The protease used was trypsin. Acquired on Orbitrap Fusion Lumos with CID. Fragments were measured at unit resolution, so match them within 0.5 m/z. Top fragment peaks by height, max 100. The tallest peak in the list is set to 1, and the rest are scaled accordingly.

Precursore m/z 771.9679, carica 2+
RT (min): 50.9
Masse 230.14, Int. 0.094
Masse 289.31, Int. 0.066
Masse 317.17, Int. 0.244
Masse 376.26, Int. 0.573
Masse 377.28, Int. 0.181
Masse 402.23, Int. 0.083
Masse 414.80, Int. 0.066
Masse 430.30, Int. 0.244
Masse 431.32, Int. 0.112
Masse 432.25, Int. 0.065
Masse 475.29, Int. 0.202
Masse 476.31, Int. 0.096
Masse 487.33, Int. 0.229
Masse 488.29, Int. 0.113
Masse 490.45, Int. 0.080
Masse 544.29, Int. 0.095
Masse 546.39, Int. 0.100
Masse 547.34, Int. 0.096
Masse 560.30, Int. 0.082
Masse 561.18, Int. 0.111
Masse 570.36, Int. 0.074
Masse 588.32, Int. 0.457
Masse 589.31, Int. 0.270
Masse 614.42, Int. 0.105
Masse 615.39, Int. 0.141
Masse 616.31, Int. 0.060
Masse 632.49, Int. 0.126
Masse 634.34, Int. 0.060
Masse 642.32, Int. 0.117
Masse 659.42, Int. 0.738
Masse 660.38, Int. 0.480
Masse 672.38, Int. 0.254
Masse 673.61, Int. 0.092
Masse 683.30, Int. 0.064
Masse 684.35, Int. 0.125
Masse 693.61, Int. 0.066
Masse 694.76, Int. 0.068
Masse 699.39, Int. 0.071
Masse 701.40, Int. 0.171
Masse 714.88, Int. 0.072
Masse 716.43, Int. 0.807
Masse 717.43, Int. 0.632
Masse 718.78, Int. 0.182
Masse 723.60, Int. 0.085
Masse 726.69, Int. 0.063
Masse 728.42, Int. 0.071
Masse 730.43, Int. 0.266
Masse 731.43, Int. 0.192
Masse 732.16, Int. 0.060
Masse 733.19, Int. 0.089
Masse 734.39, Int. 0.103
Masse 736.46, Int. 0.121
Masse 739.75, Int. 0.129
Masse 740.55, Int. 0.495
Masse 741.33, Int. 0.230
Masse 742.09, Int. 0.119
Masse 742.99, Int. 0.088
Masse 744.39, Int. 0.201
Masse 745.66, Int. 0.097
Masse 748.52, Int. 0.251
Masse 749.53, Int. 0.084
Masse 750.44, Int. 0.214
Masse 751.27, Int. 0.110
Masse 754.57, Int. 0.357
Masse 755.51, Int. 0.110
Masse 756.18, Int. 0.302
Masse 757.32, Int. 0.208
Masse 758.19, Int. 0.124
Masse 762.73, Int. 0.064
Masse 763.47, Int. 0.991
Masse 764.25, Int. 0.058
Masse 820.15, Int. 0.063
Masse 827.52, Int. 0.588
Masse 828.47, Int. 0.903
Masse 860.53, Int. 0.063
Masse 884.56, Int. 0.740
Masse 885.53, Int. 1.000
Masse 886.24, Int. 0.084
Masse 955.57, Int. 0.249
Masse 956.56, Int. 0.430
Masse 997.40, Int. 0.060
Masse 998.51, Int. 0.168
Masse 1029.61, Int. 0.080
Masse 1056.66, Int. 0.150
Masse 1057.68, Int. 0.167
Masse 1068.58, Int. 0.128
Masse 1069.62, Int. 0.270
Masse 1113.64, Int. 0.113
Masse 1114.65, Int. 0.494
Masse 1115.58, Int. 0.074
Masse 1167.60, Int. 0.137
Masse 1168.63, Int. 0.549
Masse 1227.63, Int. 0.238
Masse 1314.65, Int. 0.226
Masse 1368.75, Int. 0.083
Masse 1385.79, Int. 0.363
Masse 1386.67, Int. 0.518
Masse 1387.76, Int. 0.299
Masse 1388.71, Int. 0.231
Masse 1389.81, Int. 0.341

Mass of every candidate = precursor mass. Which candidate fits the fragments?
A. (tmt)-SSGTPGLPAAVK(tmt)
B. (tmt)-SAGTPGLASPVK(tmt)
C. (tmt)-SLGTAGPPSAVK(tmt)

Best fit: C
Counting the matched b and y ions gives 13 for A, 10 for B and 18 for C.

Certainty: confident
Fragment annotation: b6 716.43; y7 884.56; b5 659.42; y6 827.52; y1 376.26; b4 588.32; y5 730.43; y8 955.57; b1 317.17; b2 430.30; b3 487.33; y2 475.29; y1 isotope 377.28; y9 1056.66; y4-H2O 615.39; b11 1167.60; b10 1068.58; y10 1113.64; y3 546.39; a2 402.23; a4 560.30; b4-H2O 570.36; b6-NH3 699.39; a1 289.31; b9 997.40